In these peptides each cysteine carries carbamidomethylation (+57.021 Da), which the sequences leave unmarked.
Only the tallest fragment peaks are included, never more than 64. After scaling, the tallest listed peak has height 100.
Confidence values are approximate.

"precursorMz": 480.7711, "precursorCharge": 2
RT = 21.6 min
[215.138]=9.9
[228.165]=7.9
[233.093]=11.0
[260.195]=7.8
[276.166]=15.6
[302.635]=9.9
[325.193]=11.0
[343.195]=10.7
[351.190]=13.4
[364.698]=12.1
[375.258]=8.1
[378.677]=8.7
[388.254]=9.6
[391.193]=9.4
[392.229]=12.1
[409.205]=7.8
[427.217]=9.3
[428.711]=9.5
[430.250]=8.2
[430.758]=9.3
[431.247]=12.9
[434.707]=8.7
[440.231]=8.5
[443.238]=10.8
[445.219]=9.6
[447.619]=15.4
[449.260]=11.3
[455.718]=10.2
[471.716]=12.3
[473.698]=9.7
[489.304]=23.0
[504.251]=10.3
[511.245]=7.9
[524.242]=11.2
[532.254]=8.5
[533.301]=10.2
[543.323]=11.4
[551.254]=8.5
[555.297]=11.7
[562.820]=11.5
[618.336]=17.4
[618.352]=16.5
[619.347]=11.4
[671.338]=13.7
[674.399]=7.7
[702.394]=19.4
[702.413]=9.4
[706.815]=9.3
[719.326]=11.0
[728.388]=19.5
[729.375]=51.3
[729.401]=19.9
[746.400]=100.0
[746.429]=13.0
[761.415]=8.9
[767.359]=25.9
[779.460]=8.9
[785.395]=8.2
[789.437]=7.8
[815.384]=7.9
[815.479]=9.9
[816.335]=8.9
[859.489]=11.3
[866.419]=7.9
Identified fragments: y3+ = 388.254 | y4+ = 489.304 | y5+ = 618.352 | y6+ = 746.400 | y7+ = 859.489 | y7++ = 430.250 | b2+ = 215.138 | b3+ = 343.195 | y6-H2O+ = 728.388 | y6-NH3+ = 729.375 | y6-H2O++ = 364.698 | b3-H2O+ = 325.193
Call: TIQETIQK
Estimated probability: 98%
Not ruled out: nothing close
Chemical formula: C41H73N11O15; Precursor error: -1.2 ppm; Intensity explained: 33%; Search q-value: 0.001; Species: Candidatus Lokiarchaeum; Order not fixed by the main ion series: I6-K8

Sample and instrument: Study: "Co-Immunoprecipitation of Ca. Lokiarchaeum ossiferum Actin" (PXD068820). Taxon: Candidatus Lokiarchaeum ossiferum. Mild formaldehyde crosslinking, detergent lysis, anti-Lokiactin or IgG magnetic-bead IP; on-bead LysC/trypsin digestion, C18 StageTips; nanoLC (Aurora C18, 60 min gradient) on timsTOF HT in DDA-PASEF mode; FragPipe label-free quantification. Recorded for this sample: material: formaldehyde-crosslinked cell lysate; treatment: anti-Lokiactin antibody pull-down; extract: immunoprecipitation, on-bead digest. Protease: trypsin. Mass spectrometer used: timsTOF HT.